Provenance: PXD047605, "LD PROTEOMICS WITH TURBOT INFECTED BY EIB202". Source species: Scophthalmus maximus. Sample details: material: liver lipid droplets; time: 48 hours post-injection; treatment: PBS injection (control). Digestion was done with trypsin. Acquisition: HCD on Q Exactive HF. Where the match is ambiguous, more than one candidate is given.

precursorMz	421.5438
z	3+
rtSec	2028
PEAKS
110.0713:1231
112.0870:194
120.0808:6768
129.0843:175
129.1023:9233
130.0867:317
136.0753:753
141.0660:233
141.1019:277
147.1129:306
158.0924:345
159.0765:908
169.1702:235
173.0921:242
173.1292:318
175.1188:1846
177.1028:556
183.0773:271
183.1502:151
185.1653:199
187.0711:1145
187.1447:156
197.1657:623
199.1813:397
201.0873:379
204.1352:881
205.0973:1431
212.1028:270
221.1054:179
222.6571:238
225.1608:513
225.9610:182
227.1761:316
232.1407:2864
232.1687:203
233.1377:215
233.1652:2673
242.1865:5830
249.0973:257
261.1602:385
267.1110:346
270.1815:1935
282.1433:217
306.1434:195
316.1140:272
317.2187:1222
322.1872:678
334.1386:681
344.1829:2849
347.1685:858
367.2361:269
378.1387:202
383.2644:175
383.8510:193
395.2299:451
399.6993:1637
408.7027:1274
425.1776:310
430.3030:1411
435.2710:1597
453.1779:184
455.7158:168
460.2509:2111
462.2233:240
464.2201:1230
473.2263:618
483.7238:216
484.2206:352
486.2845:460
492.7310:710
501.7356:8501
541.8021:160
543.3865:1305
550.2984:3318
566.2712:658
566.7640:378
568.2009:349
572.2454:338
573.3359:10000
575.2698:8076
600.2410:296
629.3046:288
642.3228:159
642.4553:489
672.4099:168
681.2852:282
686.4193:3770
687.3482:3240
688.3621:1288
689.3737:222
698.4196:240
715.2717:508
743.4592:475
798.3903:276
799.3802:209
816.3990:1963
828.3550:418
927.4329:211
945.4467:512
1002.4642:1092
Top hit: IFGEEHDLFR (very strong)
Mods: none; Molecular formula: C58H83N15O17; Calculated monoisotopic mass: 1261.6091 Da; Explained intensity: 47%; Bonds covered: 9 of 9; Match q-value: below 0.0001; Stretches of unproven order: none
Peak identities:
501.7356 → y8++
575.2698 → y9++
120.0808 → imm. F
550.2984 → y4
344.1829 → y5++
233.1652 → a2
816.3990 → y6
175.1188 → y1
399.6993 → y6-H2O++
435.2710 → y3
205.0973 → FG internal
408.7027 → y6++
110.0713 → imm. H
464.2201 → y7-H2O++
187.0711 → GE internal
1002.4642 → y8
159.0765 → GE-CO internal
492.7310 → y8-H2O++
334.1386 → FGE internal
322.1872 → y2
473.2263 → y7++
177.1028 → FG-CO internal
945.4467 → y7
828.3550 → b7
261.1602 → b2
267.1110 → EH internal
158.0924 → y1-NH3
798.3903 → y6-H2O
316.1140 → GEE internal
249.0973 → EH-H2O internal
927.4329 → y7-H2O
799.3802 → y6-NH3
112.0870 → imm. R-NH3
383.8510 → y9+++